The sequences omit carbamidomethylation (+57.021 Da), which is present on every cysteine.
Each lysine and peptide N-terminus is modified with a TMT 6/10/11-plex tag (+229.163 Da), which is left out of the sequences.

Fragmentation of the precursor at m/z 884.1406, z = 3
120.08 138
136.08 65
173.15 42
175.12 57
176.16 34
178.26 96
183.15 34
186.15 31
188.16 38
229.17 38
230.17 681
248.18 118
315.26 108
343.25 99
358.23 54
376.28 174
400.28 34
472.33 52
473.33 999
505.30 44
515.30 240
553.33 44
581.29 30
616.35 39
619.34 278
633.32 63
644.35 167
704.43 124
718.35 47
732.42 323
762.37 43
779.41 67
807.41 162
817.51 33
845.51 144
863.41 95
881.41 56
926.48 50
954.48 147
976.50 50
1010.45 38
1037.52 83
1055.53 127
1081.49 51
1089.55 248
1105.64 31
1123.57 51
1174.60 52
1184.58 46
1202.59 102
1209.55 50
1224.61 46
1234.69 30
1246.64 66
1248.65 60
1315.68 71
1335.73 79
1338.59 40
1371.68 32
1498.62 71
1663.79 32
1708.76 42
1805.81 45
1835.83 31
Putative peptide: IGDEYFTFITECKDPK
Conf.: almost certain
PTMs: only the fixed ones
Molecular formula: C113[13C]12H191N22[15N]3O35S
Theoretical neutral mass: 2649.3969 Da
Precursor mass error: +1.2 ppm
Matched intensity: 63%
Bonds covered: 13 of 15
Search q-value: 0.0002
Species: Cricetulus griseus
What each peak is: 376.28 (y1), 473.33 (y2), 1105.64 (y5), 553.33 (y5^2+), 1234.69 (y6), 1335.73 (y7), 343.25 (b1), 400.28 (b2), 515.30 (b3), 644.35 (b4), 807.41 (b5), 954.48 (b6), 1055.53 (b7), 1202.59 (b8), 1315.68 (b9), 1089.55 (b14^2+), 1037.52 (b7-H2O), 1184.58 (b8-H2O), 315.26 (a1), 616.35 (a4), 779.41 (a5), 926.48 (a6), 1174.60 (a8), 633.32 (internal CKD), 762.37 (internal ECKD), 120.08 (F immonium), 136.08 (Y immonium), 230.17 (whole tag)

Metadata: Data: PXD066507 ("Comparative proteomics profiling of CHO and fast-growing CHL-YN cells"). Derived from Cricetulus griseus. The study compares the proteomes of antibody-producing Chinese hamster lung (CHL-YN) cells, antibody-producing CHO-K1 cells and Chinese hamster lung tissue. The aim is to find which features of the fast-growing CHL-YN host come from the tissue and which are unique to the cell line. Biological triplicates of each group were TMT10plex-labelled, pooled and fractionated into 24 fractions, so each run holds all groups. Sample details: tmt channels: CHO-K1-IgG cells, CHL-YN-IgG cells, lung tissue (triplicates); fraction: 12. Enzymatic digestion was performed using trypsin. Mass spectrometer: Orbitrap Fusion Lumos. Fragmentation method: HCD.